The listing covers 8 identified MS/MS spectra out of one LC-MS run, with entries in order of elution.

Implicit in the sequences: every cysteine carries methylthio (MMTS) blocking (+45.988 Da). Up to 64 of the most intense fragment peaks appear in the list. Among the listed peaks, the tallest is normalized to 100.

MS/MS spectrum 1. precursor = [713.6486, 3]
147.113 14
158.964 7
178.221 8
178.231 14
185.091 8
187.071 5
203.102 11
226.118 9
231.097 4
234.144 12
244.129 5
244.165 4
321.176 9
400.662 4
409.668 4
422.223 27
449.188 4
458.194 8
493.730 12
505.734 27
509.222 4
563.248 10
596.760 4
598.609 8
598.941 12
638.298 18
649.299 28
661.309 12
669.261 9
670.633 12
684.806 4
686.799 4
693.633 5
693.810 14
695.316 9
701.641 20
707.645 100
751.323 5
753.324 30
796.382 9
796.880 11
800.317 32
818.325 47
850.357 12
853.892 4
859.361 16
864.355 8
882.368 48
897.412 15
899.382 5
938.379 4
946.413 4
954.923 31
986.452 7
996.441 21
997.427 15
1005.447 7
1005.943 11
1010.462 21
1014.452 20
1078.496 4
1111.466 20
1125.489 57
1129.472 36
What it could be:
  ETDSDRNPVDKEDTDTSSK 99%
Modified residues: none; Mass error: -0.4 ppm; Bond coverage: 16 of 18
Annotation:
precursor-H2O³⁺	707.645
y10	1125.489
y8	882.368
b7	818.325
b10	1129.472
b7-H2O	800.317
y17²⁺	954.923
y7	753.324
y9²⁺	505.734
y4	422.223
y9	1010.462
b9-H2O	996.441
b9	1014.452
b10-H2O	1111.466
y6	638.298
b15²⁺	859.361
y16²⁺	897.412
b9-NH3	997.427
y1	147.113
b12²⁺	693.810
y2	234.144
y16³⁺ M+1	598.941
y12²⁺	661.309
y18³⁺	670.633
b15-H2O²⁺	850.357
y18²⁺ M+1	1005.943
a2	203.102
y14²⁺ M+1	796.880
y10²⁺	563.248
y14²⁺	796.382
y3	321.176
y8-H2O	864.355
y16³⁺	598.609
b8²⁺	458.194
y18²⁺	1005.447
a9	986.452
internal DK	244.129
b13²⁺	751.323
y17-NH3²⁺	946.413
b2	231.097
b7²⁺	409.668
y15²⁺	853.892
b8-H2O²⁺	449.188
b7-H2O²⁺	400.662
b12-H2O²⁺	684.806

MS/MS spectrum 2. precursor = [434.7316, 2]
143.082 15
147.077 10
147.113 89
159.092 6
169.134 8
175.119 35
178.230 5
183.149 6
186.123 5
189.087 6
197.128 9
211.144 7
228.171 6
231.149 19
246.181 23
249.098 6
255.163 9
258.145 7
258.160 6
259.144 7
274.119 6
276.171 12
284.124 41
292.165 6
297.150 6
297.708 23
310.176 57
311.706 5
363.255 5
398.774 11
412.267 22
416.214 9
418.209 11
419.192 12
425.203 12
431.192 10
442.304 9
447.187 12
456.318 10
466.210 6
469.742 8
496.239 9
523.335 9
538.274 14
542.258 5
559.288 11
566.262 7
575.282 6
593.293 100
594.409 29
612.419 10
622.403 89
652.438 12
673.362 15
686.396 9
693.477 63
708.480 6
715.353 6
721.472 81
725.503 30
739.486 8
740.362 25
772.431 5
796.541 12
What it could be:
  KFPADYK 99%
Modified residues: none; Mass error: -0.5 ppm; Bond coverage: 6 of 6
Annotation:
y5	593.293
y1	147.113
y2	310.176
internal PAD	284.124
y6	740.362
b2	276.171
internal PADY	447.187
y3	425.203
b5	559.288
internal FPAD	431.192
y4	496.239
b2-NH3	259.144
y5²⁺	297.150
y2-H2O	292.165
y5-H2O	575.282
b2-H2O	258.160
b5-NH3	542.258

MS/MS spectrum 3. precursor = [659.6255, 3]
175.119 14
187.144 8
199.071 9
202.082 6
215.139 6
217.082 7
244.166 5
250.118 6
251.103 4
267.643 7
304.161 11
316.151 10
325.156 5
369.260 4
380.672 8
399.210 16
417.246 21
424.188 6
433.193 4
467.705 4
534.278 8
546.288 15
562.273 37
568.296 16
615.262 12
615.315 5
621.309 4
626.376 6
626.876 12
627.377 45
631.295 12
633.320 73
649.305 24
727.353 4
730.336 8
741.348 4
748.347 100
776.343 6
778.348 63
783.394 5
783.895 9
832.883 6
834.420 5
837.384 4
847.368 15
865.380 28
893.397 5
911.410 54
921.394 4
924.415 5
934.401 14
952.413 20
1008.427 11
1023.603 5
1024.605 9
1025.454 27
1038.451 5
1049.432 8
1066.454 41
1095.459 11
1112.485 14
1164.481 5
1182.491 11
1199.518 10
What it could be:
  RQNYSESSNYDSELER 99%
Modified residues: none; Mass error: +2.0 ppm; Bond coverage: 13 of 15
Annotation:
y6	748.347
y5	633.320
b6	778.348
y7	911.410
b9	1066.454
b4	562.273
b7	865.380
y8	1025.454
b5	649.305
y3	417.246
b8	952.413
b3	399.210
b7-H2O	847.368
y4	546.288
y1	175.119
b8-H2O	934.401
y9	1112.485
b5-H2O	631.295
b10²⁺	615.262
y9-NH3	1095.459
y2	304.161
y8-NH3	1008.427
y10-NH3	1182.491
y10	1199.518
b5-H2O²⁺	316.151
internal SE-H2O	199.071
a4	534.278
b6-H2O²⁺	380.672
y6-H2O	730.336
b9-NH3	1049.432
internal SE	217.082
internal SN	202.082
b7-H2O²⁺	424.188
a8	924.415
y7-H2O	893.397
y5-H2O	615.315
b5²⁺	325.156
b8-H2O²⁺	467.705
b7²⁺	433.193
a7	837.384
a5	621.309
internal YS	251.103

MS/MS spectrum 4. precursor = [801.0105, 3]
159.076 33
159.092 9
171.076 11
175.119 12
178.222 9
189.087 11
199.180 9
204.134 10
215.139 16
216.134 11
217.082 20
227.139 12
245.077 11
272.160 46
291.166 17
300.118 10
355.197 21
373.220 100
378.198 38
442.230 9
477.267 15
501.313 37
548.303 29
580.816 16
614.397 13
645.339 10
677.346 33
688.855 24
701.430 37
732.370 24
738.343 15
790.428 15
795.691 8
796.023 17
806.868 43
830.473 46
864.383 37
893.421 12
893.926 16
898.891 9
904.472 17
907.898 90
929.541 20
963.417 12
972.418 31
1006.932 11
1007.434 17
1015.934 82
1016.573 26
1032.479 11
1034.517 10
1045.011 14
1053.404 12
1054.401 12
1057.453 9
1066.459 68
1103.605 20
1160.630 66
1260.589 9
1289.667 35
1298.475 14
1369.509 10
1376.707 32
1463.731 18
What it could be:
  SKFDSDEEDEDAENLEAVSSGK 90%
Modified residues: none; Mass error: +0.3 ppm; Bond coverage: 10 of 21
Annotation:
y4	378.198
y7	677.346
y6	548.303
y9	904.472
y3	291.166
y5	477.267
y8	790.428
b9 M+1	1054.401
b9	1053.404
b2	216.134
y2	204.134
Likely interfering peptide: TGLTSESDCSSEGSSVESLKPTR, 3+, precursor 801.69. Ions: b2 159.076, y1 175.119, b3 272.160, y3 373.220, y4 501.313, y5 614.397, y6 701.430, y7 830.473, y8 929.541, y9 1016.573, y10 1103.605, y11 1160.630, y12 1289.667, y13 1376.707, y14 1463.731

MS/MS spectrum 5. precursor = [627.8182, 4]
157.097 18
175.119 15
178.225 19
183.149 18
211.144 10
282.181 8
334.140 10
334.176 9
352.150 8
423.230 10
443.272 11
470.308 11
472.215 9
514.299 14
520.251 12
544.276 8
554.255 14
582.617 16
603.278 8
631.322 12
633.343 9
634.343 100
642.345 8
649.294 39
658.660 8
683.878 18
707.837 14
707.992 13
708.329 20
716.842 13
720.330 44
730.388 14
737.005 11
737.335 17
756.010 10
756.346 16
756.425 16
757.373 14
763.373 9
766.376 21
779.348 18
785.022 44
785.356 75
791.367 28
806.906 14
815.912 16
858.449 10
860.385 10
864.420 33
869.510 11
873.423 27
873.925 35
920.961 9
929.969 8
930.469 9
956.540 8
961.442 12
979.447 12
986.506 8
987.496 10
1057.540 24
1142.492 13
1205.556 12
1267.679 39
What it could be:
  RTFDEAASTYVPIAQQVEAFHK 99%
Modified residues: none; Mass error: -0.3 ppm; Bond coverage: 12 of 21
Annotation:
y11²⁺	634.343
b6	720.330
b5	649.294
y11	1267.679
b7	791.367
y9	1057.540
y12²⁺	683.878
y6	730.388
b4	520.251
y5	631.322
b9-H2O	961.442
b9	979.447
y7	858.449
b8-H2O	860.385
internal STY-H2O	334.140
y11³⁺	423.230
a7	763.373
internal PIA	282.181
y8	986.506
internal STY	352.150
Likely interfering peptide: IDASLEIPLER, 2+, precursor 628.35. Ions: y1 175.119, y4 514.299, y6 756.425, y7 869.510, y8 956.540

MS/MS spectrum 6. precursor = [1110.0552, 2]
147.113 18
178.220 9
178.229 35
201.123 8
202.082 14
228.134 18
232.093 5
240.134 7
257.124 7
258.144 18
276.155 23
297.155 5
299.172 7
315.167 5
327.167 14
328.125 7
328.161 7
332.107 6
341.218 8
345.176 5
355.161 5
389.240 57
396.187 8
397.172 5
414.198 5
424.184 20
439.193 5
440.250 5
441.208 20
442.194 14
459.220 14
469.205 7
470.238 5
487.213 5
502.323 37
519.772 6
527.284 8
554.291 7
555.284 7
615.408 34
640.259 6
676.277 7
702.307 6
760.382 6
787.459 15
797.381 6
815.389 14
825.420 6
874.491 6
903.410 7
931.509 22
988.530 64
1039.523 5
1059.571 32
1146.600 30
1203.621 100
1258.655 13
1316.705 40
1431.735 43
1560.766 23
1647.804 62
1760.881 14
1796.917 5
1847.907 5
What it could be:
  LNSGSLSEDLGSAGGSGDIILEK 99%
Modified residues: none; Mass error: -0.3 ppm; Bond coverage: 20 of 22
Annotation:
y13	1203.621
y10	988.530
y17	1647.804
y3	389.240
y15	1431.735
y14	1316.705
y4	502.323
y5	615.408
y11	1059.571
y12	1146.600
y16	1560.766
y2	276.155
y9	931.509
b5-H2O	441.208
b2	228.134
y2-H2O	258.144
y1	147.113
y7	787.459
y18	1760.881
internal NS	202.082
b5	459.220
b5-NH3	442.194
internal SL	201.123
b6-H2O	554.291
b9	903.410
y8	874.491
internal SED	332.107
b4-NH3	355.161
internal SGSL	345.176
internal SGS	232.093
b3	315.167
y19	1847.907
b3-H2O	297.155

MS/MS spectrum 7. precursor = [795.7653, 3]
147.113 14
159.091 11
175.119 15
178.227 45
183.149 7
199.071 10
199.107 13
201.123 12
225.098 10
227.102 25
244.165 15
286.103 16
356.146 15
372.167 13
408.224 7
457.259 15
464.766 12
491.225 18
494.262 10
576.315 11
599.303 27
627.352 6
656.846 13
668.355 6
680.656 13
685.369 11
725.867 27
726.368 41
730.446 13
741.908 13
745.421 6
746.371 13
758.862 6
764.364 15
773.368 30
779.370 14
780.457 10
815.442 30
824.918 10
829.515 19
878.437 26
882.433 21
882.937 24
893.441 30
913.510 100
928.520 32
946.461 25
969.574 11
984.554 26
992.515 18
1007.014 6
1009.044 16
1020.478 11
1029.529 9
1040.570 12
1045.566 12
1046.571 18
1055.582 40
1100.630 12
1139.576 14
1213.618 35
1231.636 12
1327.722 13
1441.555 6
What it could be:
  [-17.0265]-QAKPPAPAAISESVAAPAALLSADR 90%
Modified residues: cyclisation to pyroglutamate on the N-terminus; Mass error: +1.7 ppm; Bond coverage: 10 of 24
Annotation:
y9	913.510
y11	1055.582
b13-H2O	1213.618
b10	928.520
b9	815.442
y10	984.554
y9²⁺	457.259
y1	175.119
b14-H2O²⁺	656.846
b10²⁺	464.766
b13	1231.636
b6	576.315
b4	408.224
y7	745.421

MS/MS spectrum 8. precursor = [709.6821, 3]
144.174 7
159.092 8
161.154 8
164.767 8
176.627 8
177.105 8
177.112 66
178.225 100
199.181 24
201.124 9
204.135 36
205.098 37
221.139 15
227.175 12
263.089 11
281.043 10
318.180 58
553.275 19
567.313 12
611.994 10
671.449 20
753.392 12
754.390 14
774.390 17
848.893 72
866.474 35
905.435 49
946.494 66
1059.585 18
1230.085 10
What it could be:
  FGIICMEDLIHEIYTVGK 90%
Modified residues: only the fixed ones; Mass error: -0.3 ppm; Bond coverage: 8 of 17
Annotation:
y14²⁺	848.893
y8	946.494
b3	318.180
y15²⁺	905.435
b2	205.098
y2	204.135
internal II-CO	199.181
y9	1059.585
y13²⁺	774.390
y5	567.313
internal II	227.175
internal IC	263.089
internal CM	281.043
internal TV	201.124
a2	177.105

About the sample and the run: This sample is of Mus musculus origin. The sample: strain: TSGFP trophoblast stem cell line; material: trophoblast stem cells; genotype: Tbl1x-3xFlag overexpression; treatment: PD0325901; dose: 3 µM; extract: anti-FLAG co-immunoprecipitation of nuclear extract, on-bead digest; method: Orbitrap Fusion Lumos. The proteins were cleaved with trypsin. MS/MS fragmentation: HCD.